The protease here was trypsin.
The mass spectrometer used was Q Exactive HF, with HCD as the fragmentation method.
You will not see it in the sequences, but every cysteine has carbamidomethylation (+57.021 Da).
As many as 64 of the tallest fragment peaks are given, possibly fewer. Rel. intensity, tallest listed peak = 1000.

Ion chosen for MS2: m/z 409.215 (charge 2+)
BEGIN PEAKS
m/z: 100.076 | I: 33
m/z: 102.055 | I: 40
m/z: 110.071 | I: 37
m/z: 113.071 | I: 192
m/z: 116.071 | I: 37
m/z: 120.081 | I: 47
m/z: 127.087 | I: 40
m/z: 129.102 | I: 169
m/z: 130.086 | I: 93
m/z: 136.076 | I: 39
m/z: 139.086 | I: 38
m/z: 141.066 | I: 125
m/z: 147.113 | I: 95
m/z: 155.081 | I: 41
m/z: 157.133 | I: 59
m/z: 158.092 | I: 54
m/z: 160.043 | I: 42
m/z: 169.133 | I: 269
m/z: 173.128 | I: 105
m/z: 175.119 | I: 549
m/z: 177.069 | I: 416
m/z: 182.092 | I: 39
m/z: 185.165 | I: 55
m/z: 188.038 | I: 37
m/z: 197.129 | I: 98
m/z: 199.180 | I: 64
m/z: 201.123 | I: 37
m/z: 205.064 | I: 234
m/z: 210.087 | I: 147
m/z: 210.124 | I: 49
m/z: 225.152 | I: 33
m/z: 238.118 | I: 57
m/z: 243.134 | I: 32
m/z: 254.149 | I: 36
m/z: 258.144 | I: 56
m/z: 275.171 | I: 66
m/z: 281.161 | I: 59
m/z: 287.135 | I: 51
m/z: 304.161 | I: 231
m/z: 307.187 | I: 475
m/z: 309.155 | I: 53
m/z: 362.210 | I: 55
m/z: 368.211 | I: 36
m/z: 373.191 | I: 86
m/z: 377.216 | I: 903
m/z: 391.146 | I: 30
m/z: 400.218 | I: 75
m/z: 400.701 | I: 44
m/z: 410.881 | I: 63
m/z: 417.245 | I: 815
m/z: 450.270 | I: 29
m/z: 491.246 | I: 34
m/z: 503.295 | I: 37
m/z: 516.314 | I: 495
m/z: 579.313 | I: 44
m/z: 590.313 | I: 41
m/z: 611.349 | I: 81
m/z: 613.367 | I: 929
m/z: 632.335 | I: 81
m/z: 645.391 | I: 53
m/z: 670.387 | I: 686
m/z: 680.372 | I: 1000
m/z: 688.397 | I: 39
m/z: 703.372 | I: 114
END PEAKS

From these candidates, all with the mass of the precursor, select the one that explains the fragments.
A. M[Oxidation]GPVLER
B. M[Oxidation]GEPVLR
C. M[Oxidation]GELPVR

Result: A, M[Oxidation]GPVLER. Matched b and y ions: 8 for A, 5 for B and 5 for C.

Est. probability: 0.99
Assigned peaks:
y5: 613.37
precursor-CH4SO++: 377.22
y3: 417.25
y6: 670.39
y1: 175.12
y4: 516.31
y5++: 307.19
a2: 177.07
internal-PV-CO: 169.13
b2: 205.06
y2: 304.16
b2-CH4SO: 141.07
internal-PV: 197.13
y3-NH3: 400.22
b3-CH4SO: 238.12
y1-NH3: 158.09
y2-NH3: 287.14
precursor-NH3++: 400.70
b6-CH4SO: 579.31
internal-GP: 155.08
internal-GP-CO: 127.09
imm(E): 102.06
internal-GPV: 254.15
internal-LE: 243.13
b5-CH4SO: 450.27